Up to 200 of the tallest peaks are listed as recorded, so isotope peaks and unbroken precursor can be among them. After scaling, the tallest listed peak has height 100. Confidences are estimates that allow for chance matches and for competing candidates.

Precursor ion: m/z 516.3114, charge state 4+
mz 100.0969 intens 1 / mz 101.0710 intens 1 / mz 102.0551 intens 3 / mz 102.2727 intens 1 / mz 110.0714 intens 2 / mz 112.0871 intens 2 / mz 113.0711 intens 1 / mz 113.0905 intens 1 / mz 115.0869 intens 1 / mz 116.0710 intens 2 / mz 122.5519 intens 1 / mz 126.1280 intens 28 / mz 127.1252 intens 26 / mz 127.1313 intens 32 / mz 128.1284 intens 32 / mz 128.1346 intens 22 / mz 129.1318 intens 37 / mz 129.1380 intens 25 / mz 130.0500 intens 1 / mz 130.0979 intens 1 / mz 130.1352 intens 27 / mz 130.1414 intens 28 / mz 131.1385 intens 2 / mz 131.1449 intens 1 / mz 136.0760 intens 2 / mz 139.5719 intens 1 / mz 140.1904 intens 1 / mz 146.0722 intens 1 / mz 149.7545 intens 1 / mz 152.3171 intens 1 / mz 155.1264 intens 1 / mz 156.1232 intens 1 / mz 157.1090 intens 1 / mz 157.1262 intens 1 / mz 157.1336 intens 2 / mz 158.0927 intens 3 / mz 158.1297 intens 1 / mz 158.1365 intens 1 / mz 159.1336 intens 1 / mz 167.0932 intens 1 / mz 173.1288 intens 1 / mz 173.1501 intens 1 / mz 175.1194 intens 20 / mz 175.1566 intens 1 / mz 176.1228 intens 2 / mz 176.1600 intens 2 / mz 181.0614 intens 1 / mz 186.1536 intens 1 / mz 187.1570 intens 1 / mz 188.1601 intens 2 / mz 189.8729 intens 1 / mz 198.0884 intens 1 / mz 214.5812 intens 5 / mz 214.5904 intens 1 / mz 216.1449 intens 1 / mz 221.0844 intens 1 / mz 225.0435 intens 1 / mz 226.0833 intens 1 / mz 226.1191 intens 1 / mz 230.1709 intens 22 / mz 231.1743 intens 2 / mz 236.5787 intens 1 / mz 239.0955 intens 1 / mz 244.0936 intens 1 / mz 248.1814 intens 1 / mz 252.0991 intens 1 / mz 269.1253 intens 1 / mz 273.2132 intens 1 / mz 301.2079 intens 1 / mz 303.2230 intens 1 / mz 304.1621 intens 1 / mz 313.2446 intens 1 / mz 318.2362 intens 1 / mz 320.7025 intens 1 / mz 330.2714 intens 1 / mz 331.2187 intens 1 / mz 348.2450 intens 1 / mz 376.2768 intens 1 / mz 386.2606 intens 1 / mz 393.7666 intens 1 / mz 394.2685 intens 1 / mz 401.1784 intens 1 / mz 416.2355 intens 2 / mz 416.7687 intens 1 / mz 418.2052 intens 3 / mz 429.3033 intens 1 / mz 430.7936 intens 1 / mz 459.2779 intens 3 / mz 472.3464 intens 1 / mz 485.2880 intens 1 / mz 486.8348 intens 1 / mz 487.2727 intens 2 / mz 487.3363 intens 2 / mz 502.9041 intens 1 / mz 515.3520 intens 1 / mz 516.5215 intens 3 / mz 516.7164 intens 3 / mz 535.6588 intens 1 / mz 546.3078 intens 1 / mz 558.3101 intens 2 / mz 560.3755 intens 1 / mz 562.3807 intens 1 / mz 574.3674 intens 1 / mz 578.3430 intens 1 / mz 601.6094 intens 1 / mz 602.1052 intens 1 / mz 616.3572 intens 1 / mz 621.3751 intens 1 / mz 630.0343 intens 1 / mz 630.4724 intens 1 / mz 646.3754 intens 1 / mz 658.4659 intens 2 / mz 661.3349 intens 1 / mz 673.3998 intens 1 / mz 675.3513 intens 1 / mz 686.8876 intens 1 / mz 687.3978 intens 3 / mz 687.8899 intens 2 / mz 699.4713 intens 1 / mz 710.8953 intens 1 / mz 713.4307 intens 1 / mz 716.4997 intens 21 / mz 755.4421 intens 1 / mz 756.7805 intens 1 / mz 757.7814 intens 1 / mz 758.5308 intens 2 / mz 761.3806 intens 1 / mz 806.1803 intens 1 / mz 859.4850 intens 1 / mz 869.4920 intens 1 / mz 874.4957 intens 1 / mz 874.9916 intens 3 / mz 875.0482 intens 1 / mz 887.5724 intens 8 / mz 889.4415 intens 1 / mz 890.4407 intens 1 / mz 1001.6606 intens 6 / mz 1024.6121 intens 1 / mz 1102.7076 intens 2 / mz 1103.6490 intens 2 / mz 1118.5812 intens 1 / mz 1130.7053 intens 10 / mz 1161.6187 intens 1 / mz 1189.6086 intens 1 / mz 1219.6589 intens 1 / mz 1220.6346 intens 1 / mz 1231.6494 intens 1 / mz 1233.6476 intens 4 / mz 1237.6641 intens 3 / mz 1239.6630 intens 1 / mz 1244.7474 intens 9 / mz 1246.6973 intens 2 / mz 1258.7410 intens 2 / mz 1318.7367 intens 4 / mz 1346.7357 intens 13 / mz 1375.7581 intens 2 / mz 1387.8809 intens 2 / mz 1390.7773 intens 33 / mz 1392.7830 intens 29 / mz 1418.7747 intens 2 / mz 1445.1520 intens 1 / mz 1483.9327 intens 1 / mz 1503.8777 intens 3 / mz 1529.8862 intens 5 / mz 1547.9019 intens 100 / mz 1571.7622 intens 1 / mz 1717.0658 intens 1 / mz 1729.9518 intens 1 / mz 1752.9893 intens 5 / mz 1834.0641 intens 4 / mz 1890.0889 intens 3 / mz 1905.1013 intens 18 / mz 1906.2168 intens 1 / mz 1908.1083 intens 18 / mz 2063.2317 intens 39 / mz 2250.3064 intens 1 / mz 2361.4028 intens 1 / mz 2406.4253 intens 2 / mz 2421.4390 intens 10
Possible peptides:
1) [+229.1629]-TQSEAK[+229.1629]QDAIK[+229.1629]R (90%)
Theoretical neutral mass: 2061.2151 Da
Mass error: +0.7 ppm
Matched intensity: 45%
Protein's organism: Homo sapiens
Stretches of unproven order: A5-K6, A9-K11
Fragment assignments: 101.0710 Imm-Q, 102.0551 Imm-E, 112.0871 Imm-R-NH3, 113.0905 Imm-R-NH3 13C, 126.1280 reporter, 127.1252 reporter, 127.1313 reporter, 128.1284 reporter, 128.1346 reporter, 129.1318 reporter, 129.1380 reporter, 130.1352 reporter, 130.1414 reporter, 131.1385 reporter, 131.1449 reporter, 157.1090 y1-H2O, 158.0927 y1-NH3, 175.1194 y1, 176.1228 y1 13C, 230.1709 cleaved tag, 231.1743 cleaved tag 13C, 303.2230 a1, 331.2187 b1, 459.2779 b2, 546.3078 b3, 616.3572 b7 2+, 675.3513 b4, 699.4713 y4-NH3, 716.4997 y4, 1103.6490 b6, 1318.7367 a8, 1346.7357 b8, 1387.8809 y8

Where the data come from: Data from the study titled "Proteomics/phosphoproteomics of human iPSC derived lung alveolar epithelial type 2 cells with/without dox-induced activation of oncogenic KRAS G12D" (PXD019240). The sample is from Homo sapiens. Experimental condition: strain: iPSC line with NKX2-1 GFP and SFTPC tdTomato reporters; material: iPSC-derived alveolar epithelial type 2 cells; genotype: doxycycline-inducible KRAS G12D in AAVS1; extract: whole proteome; tmt mix: doxycycline vs vehicle. The proteins underwent trypsin digestion. Measured on Q Exactive HF-X. Multiply charged fragments may be listed at their singly charged m/z, since the data were charge-deconvoluted.